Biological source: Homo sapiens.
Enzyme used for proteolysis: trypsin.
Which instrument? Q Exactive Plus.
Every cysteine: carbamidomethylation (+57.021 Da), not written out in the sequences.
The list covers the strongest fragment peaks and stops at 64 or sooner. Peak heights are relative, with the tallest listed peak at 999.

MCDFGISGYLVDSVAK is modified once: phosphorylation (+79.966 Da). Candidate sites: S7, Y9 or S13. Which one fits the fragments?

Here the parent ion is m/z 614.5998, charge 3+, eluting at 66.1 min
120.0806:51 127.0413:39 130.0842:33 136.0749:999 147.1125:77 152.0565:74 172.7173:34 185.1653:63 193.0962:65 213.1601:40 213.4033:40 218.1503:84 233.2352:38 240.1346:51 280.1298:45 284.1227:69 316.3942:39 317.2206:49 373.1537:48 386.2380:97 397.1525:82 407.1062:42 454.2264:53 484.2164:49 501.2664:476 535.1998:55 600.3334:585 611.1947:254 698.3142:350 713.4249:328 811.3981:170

The modification is placed on S13, which gives MCDFGISGYLVDS(+79.97)VAK. Checked against y_4 at 484.2164, y_6 at 698.3142 and y_7 at 811.3981: S13 fits, no fit for Y9. Putting the modification on S13 matches y_4 at 484.2164, y_6 at 698.3142 and y_7 at 811.3981; putting it on S7 does not.

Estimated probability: 0.99
Peaks accounted for: 120.0806 imm(F); 130.0842 y_1-17; 136.0749 imm(Y); 147.1125 y_1; 185.1653 internal LV-28; 213.1601 internal LV; 218.1503 y_2; 317.2206 y_3; 386.2380 y_4-98; 407.1062 b_3; 484.2164 y_4; 501.2664 y_5-98; 600.3334 y_6-98; 611.1947 b_5; 698.3142 y_6; 713.4249 y_7-98; 811.3981 y_7